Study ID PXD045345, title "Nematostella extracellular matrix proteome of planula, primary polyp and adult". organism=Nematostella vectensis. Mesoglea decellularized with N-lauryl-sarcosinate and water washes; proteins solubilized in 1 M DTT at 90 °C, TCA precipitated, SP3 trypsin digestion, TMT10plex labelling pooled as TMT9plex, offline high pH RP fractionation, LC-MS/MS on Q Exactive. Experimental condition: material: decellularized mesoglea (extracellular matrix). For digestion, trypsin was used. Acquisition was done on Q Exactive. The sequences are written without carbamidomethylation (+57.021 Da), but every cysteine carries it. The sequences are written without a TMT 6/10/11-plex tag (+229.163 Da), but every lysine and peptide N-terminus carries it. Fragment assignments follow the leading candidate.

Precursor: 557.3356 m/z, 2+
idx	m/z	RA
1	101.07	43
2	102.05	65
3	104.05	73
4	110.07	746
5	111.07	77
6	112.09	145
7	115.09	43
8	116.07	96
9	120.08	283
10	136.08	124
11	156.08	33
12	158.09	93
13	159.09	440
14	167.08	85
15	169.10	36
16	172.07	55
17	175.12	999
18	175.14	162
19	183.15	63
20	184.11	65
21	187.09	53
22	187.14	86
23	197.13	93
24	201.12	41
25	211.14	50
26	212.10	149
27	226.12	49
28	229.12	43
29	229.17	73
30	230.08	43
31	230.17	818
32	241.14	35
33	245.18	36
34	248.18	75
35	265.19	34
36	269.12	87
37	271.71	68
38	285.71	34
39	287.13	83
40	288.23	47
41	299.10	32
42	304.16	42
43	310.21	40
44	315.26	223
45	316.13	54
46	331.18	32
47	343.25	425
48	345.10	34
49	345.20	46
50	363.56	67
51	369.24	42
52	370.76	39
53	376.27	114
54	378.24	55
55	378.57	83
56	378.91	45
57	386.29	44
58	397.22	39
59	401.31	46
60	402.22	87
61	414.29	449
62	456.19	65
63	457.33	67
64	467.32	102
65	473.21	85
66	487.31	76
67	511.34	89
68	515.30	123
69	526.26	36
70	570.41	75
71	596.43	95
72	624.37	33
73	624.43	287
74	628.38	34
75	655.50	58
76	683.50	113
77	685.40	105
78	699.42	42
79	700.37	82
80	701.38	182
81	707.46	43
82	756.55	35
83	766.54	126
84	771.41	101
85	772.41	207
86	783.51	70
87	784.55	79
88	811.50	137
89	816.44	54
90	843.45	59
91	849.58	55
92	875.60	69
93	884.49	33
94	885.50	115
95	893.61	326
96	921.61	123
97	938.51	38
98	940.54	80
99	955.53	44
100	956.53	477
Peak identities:
175.12 → y1 +R
304.16 → y2 +E
700.37 → y5 +PIW
771.41 → y6 +A
343.25 → b1 +L
414.29 → b2 +A
511.34 → b3 +P
624.43 → b4 +I
158.09 → y1-17
287.13 → y2-17
473.21 → y3-17
315.26 → a1
386.29 → a2
596.43 → a4
397.22 → internal PIW
526.26 → internal PIWE
102.05 → immonium E
112.09 → immonium R-17
159.09 → immonium W
230.17 → cleaved tag
Candidates:
#1 LAPIWER (confidence 0.95)
Modified residues: only the fixed ones; Calculated monoisotopic mass: 1112.6545 Da; Precursor mass error: +1.9 ppm; Cleavages seen: 6 of 6; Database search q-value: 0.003; Residues whose order the peaks leave open: none